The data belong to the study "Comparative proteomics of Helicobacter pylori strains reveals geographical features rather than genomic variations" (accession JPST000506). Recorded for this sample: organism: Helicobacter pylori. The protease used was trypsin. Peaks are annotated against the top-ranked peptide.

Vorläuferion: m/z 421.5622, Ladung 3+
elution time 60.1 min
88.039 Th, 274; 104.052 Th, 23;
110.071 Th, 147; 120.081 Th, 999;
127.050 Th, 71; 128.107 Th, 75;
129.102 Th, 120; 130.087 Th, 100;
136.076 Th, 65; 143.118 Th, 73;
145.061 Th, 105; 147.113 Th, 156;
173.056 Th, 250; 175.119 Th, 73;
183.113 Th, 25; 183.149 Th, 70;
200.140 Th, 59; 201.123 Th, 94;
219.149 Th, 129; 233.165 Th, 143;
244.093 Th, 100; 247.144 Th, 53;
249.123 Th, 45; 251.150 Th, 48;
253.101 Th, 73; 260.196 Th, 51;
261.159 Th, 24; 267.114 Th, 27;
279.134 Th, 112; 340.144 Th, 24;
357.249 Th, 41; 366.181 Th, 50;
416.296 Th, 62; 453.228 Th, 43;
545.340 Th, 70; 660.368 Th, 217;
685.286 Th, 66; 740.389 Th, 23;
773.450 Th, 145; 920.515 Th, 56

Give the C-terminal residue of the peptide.
Lysine [K].

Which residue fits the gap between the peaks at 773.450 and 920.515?
Subtraction gives 147.065, which matches the residue mass of phenylalanine (F) (147.068).

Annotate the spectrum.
[(147.113, "y1 +K"), (416.296, "y3 +IR"), (545.340, "y4 +E"), (660.368, "y5 +D"), (773.450, "y6 +L"), (920.515, "y7 +F"), (173.056, "b2 +DG"), (244.093, "b3 +A"), (129.102, "y1-H2O"), (130.087, "y1-NH3"), (200.140, "y3-NH3 2+"), (88.039, "a1"), (145.061, "a2"), (219.149, "int VF-CO"), (233.165, "int FL-CO"), (247.144, "int VF"), (261.159, "int FL"), (120.081, "imm F")]

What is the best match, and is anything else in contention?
{"DGAVFLDEIRK": 0.99}

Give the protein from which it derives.
Orotidine 5'-phosphate decarboxylase (pyrF, P56155, Helicobacter pylori), residues 39 to 49.

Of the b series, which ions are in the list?
b2 and b3.

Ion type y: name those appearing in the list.
y1, y3, y4, y5, y6 and y7.